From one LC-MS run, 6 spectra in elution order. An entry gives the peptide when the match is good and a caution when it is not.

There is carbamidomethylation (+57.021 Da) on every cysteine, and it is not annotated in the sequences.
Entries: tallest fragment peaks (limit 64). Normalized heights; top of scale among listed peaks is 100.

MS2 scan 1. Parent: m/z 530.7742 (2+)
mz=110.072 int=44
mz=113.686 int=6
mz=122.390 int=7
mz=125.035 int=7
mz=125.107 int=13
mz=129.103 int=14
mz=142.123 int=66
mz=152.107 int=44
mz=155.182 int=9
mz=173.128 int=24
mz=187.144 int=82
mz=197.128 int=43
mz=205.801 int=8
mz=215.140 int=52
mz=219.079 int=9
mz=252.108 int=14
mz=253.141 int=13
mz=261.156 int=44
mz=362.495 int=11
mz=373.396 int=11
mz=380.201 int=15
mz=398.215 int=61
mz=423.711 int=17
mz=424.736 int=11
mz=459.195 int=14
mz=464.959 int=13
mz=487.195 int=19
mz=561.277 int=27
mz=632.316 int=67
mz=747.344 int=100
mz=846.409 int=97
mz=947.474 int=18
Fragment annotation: 261.156 y2 | 398.215 y3 | 561.277 y4 | 632.316 y5 | 747.344 y6 | 846.409 y7 | 423.711 y7 2+ | 215.140 b2 | 129.103 y1-H2O | 197.128 b2-H2O | 187.144 a2 | 252.108 internal-HN | 487.195 internal-DAYH | 110.072 immonium H
Best hit: LTVDAYHNK (0.99)
Molecular formula: C47H73N13O15; Theoretical neutral mass: 1059.5349 Da; Cleavages seen: 6 of 8

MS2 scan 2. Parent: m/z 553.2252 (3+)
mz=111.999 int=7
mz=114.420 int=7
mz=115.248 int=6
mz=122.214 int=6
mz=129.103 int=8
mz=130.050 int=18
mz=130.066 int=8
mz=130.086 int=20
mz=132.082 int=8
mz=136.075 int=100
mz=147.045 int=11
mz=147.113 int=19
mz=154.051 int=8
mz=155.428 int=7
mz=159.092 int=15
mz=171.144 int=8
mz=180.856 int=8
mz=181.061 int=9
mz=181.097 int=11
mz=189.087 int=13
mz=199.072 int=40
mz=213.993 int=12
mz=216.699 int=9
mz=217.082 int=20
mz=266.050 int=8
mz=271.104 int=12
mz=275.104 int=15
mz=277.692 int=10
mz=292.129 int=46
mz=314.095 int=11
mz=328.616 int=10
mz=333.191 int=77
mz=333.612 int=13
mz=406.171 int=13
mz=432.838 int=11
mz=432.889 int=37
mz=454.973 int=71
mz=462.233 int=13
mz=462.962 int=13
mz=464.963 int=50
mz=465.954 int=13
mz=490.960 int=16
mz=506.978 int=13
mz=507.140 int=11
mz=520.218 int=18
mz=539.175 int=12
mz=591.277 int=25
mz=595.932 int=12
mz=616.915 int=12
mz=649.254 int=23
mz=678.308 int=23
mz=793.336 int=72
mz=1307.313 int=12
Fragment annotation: 147.113 y1 | 333.191 y2 | 462.233 y3 | 591.277 y4 | 678.308 y5 | 793.336 y6 | 292.129 b2 | 406.171 b3 | 520.218 b4 | 649.254 b5 | 129.103 y1-H2O | 130.086 y1-NH3 | 275.104 b2-NH3 | 189.087 internal-ES-CO | 199.072 internal-ES-H2O | 217.082 internal-ES | 136.075 immonium Y | 159.092 immonium W
Best hit: YQNNESEDSEEWK (0.99)
Molecular formula: C69H96N18O30; Theoretical neutral mass: 1656.6540 Da; Cleavages seen: 10 of 12

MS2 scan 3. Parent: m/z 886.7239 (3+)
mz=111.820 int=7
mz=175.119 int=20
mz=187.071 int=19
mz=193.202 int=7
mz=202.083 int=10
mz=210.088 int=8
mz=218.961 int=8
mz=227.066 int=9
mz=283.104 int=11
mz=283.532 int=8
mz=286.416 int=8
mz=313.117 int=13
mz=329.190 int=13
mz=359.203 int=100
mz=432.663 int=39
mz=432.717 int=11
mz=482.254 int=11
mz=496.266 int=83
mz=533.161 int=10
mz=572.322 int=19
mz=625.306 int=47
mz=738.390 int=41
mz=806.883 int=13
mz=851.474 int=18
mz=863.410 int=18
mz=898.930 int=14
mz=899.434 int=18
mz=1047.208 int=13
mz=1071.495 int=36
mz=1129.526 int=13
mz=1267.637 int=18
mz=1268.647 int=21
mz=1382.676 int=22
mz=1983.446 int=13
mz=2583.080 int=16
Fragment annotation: 175.119 y1 | 359.203 y3 | 496.266 y4 | 625.306 y5 | 738.390 y6 | 851.474 y7 | 1267.637 y12 | 1382.676 y13 | 863.410 y16 2+ | 898.930 y17 2+ | 1071.495 y20 2+ | 187.071 internal-GE | 202.083 internal-NS | 899.434 y17 2+ M+1 | 1268.647 y12 M+1
Best hit: ESGENSEQ[+0.9840]ANTQDSGGSQLLEHPSR (0.65); or ESGENSEQANTQ[+0.9840]DSGGSQLLEHPSR (0.15); or ESGEN[+0.9840]SEQANTQDSGGSQLLEHPSR (0.05)
Positional isomers that this scan does not fully resolve.

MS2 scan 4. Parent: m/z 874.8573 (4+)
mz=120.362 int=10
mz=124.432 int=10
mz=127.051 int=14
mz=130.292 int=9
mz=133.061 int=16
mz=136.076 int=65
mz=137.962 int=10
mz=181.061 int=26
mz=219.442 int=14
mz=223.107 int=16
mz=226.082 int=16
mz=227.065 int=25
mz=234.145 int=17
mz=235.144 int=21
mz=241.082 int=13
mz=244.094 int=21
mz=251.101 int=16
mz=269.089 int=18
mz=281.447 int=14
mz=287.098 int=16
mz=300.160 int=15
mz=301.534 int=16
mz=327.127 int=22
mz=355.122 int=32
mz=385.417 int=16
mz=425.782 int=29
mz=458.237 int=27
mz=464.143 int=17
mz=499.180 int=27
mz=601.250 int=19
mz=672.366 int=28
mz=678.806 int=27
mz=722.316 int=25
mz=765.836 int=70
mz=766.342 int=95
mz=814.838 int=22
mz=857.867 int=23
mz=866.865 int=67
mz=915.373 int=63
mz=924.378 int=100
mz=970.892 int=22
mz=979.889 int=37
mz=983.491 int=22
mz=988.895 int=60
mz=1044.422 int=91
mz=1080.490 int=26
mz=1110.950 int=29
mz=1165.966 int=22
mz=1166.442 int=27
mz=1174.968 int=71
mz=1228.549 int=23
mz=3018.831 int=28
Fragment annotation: 234.145 y2 | 458.237 y4 | 672.366 y6 | 983.491 y9 | 678.806 y12 2+ | 722.316 y13 2+ | 765.836 y14 2+ | 866.865 y16 2+ | 924.378 y17 2+ | 988.895 y18 2+ | 1174.968 y21 2+ | 287.098 b3 | 499.180 b5 | 814.838 y15-NH3 2+ | 857.867 y16-H2O 2+ | 915.373 y17-H2O 2+ | 979.889 y18-H2O 2+ | 1044.422 y19-NH3 2+ | 1165.966 y21-H2O 2+ | 1166.442 y21-NH3 2+ | 269.089 b3-H2O | 223.107 internal-SY-CO | 244.094 internal-DQ | 251.101 internal-SY | 327.127 internal-DNP | 136.076 immonium Y | 766.342 y14 2+ M+1
Best hit: GDNPDPTTSYVEDQEDSDSSEEDSSHTLSHSK picked at isotope +1 (0.90)
Molecular formula: C139H207N39O67; Theoretical neutral mass: 3494.3989 Da; Cleavages seen: 13 of 31

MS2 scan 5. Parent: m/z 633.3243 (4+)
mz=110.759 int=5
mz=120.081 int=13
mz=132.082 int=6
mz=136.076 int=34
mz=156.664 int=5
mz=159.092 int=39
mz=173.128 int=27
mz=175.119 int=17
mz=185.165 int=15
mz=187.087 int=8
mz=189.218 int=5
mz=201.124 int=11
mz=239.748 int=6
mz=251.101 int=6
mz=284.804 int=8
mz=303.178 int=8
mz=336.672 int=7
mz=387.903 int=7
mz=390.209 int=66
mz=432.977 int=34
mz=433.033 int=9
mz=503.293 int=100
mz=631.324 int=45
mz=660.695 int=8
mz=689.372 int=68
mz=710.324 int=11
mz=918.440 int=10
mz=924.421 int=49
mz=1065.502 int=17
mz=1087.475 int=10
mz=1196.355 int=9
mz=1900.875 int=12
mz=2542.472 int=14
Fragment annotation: 175.119 y1 | 303.178 y2 | 390.209 y3 | 503.293 y4 | 689.372 y5 | 710.324 b6 | 924.421 b8 | 1087.475 b9 | 336.672 y5-NH3 2+ | 173.128 internal-IS-CO | 201.124 internal-IS | 120.081 immonium F | 136.076 immonium Y | 159.092 immonium W
Best hit: DRFFSGVDYIVISDNLWISQR (0.90)
Molecular formula: C116H172N30O34; Theoretical neutral mass: 2529.2652 Da; Cleavages seen: 8 of 20

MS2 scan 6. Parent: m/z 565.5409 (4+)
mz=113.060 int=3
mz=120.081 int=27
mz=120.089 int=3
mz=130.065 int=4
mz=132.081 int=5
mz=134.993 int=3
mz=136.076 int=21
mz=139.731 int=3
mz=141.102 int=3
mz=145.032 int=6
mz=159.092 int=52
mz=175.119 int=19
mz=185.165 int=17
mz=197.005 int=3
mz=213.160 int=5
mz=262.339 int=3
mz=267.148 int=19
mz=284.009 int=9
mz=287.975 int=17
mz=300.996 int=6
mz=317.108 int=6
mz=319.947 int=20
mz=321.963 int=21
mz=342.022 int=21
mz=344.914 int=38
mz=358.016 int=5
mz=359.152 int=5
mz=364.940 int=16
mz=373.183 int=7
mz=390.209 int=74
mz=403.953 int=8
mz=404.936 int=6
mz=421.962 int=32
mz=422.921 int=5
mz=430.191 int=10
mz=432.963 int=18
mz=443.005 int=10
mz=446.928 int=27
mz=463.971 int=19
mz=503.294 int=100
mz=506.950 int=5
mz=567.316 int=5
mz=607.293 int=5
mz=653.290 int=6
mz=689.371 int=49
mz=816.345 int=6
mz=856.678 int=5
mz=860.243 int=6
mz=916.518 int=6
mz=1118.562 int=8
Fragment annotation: 175.119 y1 | 390.209 y3 | 503.294 y4 | 689.371 y5 | 1118.562 y9 | 653.290 b6 | 816.345 b7 | 373.183 y3-NH3 | 267.148 a2 | 185.165 internal-IV-CO | 213.160 internal-IV | 317.108 internal-SDN | 430.191 internal-ISDN | 120.081 immonium F | 136.076 immonium Y | 159.092 immonium W
Best hit: FFSGVDYIVISDNLWISQR (0.90)
Molecular formula: C106H155N25O30; Theoretical neutral mass: 2258.1372 Da; Cleavages seen: 7 of 18

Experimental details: The biological source of the sample is Homo sapiens. The digesting enzyme was trypsin. Fragmentation used: HCD.